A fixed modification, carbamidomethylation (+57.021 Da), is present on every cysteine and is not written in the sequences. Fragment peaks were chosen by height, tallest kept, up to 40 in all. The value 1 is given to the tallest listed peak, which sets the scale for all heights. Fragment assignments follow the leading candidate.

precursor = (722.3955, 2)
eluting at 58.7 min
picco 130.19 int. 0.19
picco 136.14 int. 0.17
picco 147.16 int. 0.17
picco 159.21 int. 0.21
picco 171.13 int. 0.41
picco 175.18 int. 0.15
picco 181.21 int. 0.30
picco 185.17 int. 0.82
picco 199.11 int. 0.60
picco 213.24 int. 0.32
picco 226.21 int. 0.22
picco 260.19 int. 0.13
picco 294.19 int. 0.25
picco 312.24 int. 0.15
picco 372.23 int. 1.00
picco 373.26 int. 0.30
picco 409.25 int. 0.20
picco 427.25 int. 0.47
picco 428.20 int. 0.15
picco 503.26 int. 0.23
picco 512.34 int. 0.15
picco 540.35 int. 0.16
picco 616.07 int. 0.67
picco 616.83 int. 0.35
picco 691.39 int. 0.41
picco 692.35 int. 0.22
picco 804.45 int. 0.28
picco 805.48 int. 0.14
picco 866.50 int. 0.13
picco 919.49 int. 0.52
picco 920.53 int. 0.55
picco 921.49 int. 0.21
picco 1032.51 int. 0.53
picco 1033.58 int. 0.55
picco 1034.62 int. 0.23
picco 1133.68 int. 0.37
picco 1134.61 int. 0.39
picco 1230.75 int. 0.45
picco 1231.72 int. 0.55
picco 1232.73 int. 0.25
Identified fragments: y1 +K at 147.16, y3 +PQ at 372.23, y4 +M at 503.26, y6 +ST at 691.39, y7 +L at 804.45, y8 +D at 919.49, y9 +I at 1032.51, y10 +T at 1133.68, y11 +P at 1230.75, y11^2 at 616.07, b2 +VL at 213.24, y1-NH3 at 130.19, a2 at 185.17, y3 isotope at 373.26, y6 isotope at 692.35, y7 isotope at 805.48
Candidates, best first:
#1 VLPTIDLSTMPQK isolated at M+1 (moderate)
Observed mass: 1442.776 Da (M+1 peak)

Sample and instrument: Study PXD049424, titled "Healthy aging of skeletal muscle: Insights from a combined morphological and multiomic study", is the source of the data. Organism(s): Homo sapiens. Conditions of this sample: material: skeletal muscle biopsy; clinical group: healthy (no neuromuscular disorder); extract: whole tissue protein lysate, tryptic digest. Cleavage enzyme: trypsin. Instrument = Orbitrap Fusion Lumos; fragmentation = HCD. The fragment scans are low resolution (about ±0.5 m/z).